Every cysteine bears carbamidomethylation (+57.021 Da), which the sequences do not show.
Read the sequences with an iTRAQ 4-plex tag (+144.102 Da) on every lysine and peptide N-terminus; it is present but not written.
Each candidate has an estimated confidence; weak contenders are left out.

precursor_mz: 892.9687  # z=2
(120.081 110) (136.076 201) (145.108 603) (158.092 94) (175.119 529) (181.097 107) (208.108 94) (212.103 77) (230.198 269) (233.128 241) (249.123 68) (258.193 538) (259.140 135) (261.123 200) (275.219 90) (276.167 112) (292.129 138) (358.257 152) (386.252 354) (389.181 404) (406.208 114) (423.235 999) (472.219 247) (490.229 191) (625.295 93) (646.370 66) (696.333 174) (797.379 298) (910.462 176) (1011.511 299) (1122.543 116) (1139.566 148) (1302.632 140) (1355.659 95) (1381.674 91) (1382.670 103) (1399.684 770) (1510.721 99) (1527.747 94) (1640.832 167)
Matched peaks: 175.119 (y1 +R), 276.167 (y2 +T), 423.235 (y3 +F), 625.295 (y5 +SD), 696.333 (y6 +A), 797.379 (y7 +T), 910.462 (y8 +I), 1011.511 (y9 +T), 1139.566 (y10 +Q), 1302.632 (y11 +Y), 1399.684 (y12 +P), 1527.747 (y13 +Q), 258.193 (b1 +L), 386.252 (b2 +Q), 646.370 (b4 +PY), 158.092 (y1-NH3), 259.140 (y2-NH3), 406.208 (y3-NH3), 1122.543 (y10-NH3), 1381.674 (y12-H2O), 1382.670 (y12-NH3), 1510.721 (y13-NH3), 230.198 (a1), 358.257 (a2), 233.128 (PY-CO internal), 249.123 (FT internal), 261.123 (PY internal), 292.129 (YQ internal), 389.181 (QPY internal), 490.229 (PYQT internal), 120.081 (F immonium), 136.076 (Y immonium), 145.108 (whole tag)
Possible sequences:
#1 LQPYQTITASDFTR [99%]
PTMs: only the fixed ones
Elemental formula: C77[13C]3H125N20[15N]O25
Calculated monoisotopic mass: 1783.9226 Da
Error: +0.1 ppm
Explained intensity: 90%
Protein: Luteinizing hormone beta (Lhb, A0A571BEL8)
Residues: 191-204
Protein's organism: Mus musculus

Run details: Taxon: Mus musculus. Recorded for this sample: material: sperm; itraq mix: Cmtm4 knockout and wild type. Protease used: trypsin. Acquired on Q Exactive.